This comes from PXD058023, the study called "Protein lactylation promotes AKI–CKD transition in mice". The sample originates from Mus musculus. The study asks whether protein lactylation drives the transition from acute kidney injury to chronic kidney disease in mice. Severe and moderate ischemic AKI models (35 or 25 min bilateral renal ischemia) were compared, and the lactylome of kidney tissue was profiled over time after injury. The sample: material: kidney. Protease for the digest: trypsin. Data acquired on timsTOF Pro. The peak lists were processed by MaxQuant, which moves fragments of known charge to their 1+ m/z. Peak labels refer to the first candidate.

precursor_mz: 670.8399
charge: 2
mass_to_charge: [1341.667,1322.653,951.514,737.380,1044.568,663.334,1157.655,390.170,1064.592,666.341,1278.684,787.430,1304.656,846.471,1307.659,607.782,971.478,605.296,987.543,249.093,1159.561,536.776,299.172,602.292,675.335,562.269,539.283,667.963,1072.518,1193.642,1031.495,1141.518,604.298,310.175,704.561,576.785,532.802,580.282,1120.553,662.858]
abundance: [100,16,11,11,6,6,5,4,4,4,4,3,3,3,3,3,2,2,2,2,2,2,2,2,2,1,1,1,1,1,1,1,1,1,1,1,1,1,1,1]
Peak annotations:
m/z 249.09: a2
m/z 310.18: y2
m/z 390.17: b3
m/z 532.80: y8++
m/z 604.30: b4
m/z 666.34: y5
m/z 675.34: b5
m/z 737.38: y6
m/z 951.51: y7
m/z 1031.50: b8
m/z 1064.59: y8
m/z 1193.64: y9
Sequence: M[Oxidation]ELK[hydroxyisobutyryl]ADQLYK (fairly high, 90%)
Modifications: oxidation on M1 and hydroxyisobutyrylation on K4 | Elemental formula: C59H97N13O20S | Calculated monoisotopic mass: 1339.6694 Da | Precursor mass error: -3.1 ppm | Bonds covered: 6 of 9 | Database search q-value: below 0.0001 | Order not fixed by the main ion series: D6-L8, Y9-K10